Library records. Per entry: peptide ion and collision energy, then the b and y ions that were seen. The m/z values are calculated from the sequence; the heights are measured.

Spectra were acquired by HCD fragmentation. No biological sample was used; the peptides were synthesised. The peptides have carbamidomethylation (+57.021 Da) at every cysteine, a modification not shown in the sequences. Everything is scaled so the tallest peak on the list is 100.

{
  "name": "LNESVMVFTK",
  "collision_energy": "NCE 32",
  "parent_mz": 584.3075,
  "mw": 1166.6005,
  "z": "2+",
  "peakList": {"147.113": [37, "y1"], "228.134": [87, "b2"], "248.160": [35, "y2"], "357.177": [17, "b3"], "395.229": [90, "y3"], "470.744": [15, "y8(2+)"], "494.297": [40, "y4"], "625.338": [82, "y5"], "724.406": [57, "y6"], "811.438": [80, "y7"], "940.481": [100, "y8"], "1054.524": [48, "y9"]}
}

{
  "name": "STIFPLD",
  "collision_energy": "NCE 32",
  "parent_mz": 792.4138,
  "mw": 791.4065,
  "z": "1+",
  "peakList": {"189.087": [6, "b2"], "247.129": [12, "y2"], "302.171": [20, "b3"], "344.182": [100, "y3"], "449.239": [4, "b4"], "491.250": [26, "y4"], "546.292": [2, "b5"]}
}

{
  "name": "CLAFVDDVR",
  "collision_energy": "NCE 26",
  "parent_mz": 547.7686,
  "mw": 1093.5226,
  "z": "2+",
  "peakList": {"175.119": [2, "y1"], "274.122": [41, "b2"], "274.187": [28, "y2"], "345.159": [40, "b3"], "389.214": [2, "y3"], "492.228": [6, "b4"], "504.241": [14, "y4"], "591.296": [3, "b5"], "603.310": [24, "y5"], "750.378": [49, "y6"], "821.415": [100, "y7"], "934.499": [5, "y8"]}
}

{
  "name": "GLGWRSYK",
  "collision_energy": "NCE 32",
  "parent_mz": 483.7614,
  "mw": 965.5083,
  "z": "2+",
  "peakList": {"147.113": [13, "y1"], "171.113": [15, "b2"], "228.134": [3, "b3"], "310.176": [5, "y2"], "397.208": [4, "y3"], "398.709": [24, "y6(2+)"], "455.251": [16, "y7(2+)"], "553.309": [12, "y4"], "570.315": [4, "b5"], "657.347": [4, "b6"], "739.389": [8, "y5"], "796.410": [100, "y6"], "820.410": [8, "b7"]}
}

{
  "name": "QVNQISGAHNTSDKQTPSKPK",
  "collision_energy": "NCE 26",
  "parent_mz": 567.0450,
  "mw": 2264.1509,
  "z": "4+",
  "peakList": {"228.134": [8, "b2"], "244.166": [7, "y2"], "342.177": [10, "b3"], "393.229": [5, "y7(2+)"], "457.277": [6, "y8(2+)"], "489.923": [3, "y13(3+)"], "532.609": [14, "y15(3+)"], "556.345": [20, "y5"], "561.620": [100, "y16(3+)"], "599.315": [42, "y17(3+)"], "608.830": [3, "y11(2+)"], "642.001": [10, "y18(3+)"], "657.393": [10, "y6"], "665.852": [6, "y12(2+)"], "674.672": [14, "b19(3+)"], "680.015": [48, "y19(3+)"], "707.022": [5, "b20(3+)"], "713.038": [8, "y20(3+)"], "785.452": [5, "y7"], "798.410": [3, "b8"], "841.926": [16, "y16(2+)"], "898.469": [13, "y17(2+)"]}
}

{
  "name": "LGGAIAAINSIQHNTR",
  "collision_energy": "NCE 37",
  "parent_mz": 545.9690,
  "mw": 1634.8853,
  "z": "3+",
  "peakList": {"171.113": [44, "b2"], "175.119": [10, "y1"], "228.134": [83, "b3"], "264.138": [3, "y4(2+)"], "276.167": [11, "y2"], "299.171": [54, "b4"], "328.167": [19, "y5(2+)"], "384.709": [3, "y6(2+)"], "390.210": [24, "y3"], "412.255": [2, "b5"], "428.225": [10, "y7(2+)"], "483.293": [3, "b6"], "485.247": [26, "y8(2+)"], "527.268": [54, "y4"], "541.789": [20, "y9(2+)"], "554.330": [5, "b7"], "577.307": [19, "y10(2+)"], "612.826": [24, "y11(2+)"], "655.327": [70, "y5"], "669.368": [4, "y12(2+)"], "761.908": [3, "y15(2+)"], "768.411": [28, "y6"], "855.443": [47, "y7"], "969.486": [100, "y8"], "1082.570": [35, "y9"], "1153.607": [32, "y10"], "1224.644": [27, "y11"]}
}